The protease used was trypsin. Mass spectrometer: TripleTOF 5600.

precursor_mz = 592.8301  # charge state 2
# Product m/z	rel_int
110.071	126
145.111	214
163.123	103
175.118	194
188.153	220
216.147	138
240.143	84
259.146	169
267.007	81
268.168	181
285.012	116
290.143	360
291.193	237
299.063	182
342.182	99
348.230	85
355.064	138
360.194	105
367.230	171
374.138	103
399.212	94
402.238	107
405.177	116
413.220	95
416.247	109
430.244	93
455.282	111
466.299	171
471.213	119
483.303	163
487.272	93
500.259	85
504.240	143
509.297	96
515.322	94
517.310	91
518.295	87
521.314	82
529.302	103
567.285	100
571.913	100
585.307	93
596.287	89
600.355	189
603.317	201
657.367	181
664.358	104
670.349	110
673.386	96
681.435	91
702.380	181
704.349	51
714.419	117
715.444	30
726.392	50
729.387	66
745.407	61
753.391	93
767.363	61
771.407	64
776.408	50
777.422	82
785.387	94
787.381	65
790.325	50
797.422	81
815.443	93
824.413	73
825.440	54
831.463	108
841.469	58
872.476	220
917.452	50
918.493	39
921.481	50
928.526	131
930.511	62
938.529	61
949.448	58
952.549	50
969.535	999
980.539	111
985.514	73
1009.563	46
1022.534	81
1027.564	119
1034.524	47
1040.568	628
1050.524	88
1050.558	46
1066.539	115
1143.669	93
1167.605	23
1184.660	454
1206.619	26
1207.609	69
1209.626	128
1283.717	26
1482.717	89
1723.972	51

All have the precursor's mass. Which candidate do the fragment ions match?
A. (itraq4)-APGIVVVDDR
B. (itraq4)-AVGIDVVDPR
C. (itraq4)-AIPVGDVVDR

Best fit: A
The matched b and y ions number 11 for A, 4 for B and 5 for C.

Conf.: almost certain, 99%
Fragment matches: y1 (175.12) | a1 (188.15) | b1 (216.15) | y2 (290.14) | y3 (405.18) | int PGIVV (466.30) | b4 (483.30) | y4 (504.24) | y5-H2O (585.31) | y5 (603.32) | b6 (681.44) | y6 (702.38) | y8 (872.48) | y9 (969.54)